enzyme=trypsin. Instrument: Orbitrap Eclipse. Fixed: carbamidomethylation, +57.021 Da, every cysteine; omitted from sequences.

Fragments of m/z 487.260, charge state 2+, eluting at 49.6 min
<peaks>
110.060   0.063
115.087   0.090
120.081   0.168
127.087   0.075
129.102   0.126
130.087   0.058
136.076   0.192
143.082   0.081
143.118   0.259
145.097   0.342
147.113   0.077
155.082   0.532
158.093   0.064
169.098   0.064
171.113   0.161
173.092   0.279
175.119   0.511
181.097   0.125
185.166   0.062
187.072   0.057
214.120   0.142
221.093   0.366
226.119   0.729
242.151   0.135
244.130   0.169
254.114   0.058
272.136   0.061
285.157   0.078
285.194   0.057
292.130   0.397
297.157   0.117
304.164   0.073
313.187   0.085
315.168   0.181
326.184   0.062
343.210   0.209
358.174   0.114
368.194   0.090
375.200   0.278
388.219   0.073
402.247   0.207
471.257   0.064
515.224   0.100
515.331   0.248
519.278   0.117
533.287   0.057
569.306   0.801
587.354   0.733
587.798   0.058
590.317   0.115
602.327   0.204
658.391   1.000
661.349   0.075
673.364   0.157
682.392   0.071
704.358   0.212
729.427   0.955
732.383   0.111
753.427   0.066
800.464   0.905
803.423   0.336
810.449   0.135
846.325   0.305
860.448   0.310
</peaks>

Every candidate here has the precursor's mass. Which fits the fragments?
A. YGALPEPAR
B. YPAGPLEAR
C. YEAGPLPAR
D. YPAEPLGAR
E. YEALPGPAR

Best fit: A
How many b and y ions does each candidate match? 9 for A, 3 for B, 3 for C, 2 for D and 3 for E.

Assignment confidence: firm, 99%
Peak annotations: 136.076 -> Imm-Y, 158.093 -> y1-NH3, 175.119 -> y1, 221.093 -> b2, 242.151 -> internal GAL, 285.157 -> y5^2+, 292.130 -> b3, 326.184 -> y3-NH3, 343.210 -> y3, 569.306 -> y5, 682.392 -> y6, 753.427 -> y7, 810.449 -> y8
Probably mixed in: ATAAAVLAER, charge 2, m/z 486.78; its peaks: 173.092 -> b2, 244.130 -> b3, 304.164 -> y2, 315.168 -> b4, 375.200 -> y3, 587.354 -> y5, 658.391 -> y6, 729.427 -> y7, 800.464 -> y8